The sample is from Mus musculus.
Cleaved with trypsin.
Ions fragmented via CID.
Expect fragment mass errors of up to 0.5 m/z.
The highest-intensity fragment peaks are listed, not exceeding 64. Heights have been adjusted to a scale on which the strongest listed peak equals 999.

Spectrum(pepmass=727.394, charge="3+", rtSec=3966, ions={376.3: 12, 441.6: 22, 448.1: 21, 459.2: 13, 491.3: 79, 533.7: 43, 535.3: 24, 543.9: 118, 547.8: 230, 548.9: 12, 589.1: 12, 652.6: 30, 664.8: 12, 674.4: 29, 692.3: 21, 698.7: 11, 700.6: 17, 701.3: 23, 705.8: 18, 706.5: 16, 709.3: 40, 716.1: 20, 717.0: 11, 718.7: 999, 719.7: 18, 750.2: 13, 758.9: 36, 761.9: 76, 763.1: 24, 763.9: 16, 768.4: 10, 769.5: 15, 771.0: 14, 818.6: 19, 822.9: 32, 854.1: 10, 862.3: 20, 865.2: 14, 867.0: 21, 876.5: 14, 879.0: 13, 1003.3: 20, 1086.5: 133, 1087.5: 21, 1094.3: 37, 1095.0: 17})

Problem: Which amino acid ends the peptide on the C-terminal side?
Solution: Arginine, symbol R.

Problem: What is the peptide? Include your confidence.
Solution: (+229.16)-HQDSGQVIPLIVESC(+57.02)IR [very strong]

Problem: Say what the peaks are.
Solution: b8^2 at 547.8; y9 at 1086.5; y9^2 at 543.9; b7^2 at 491.3; b11^2 at 709.3; b8 at 1094.3; b12^2 at 758.9; b10^2 at 652.6; b6^2 at 441.6; b14^2 at 867.0; y9 M+1 at 1087.5; y3 at 448.1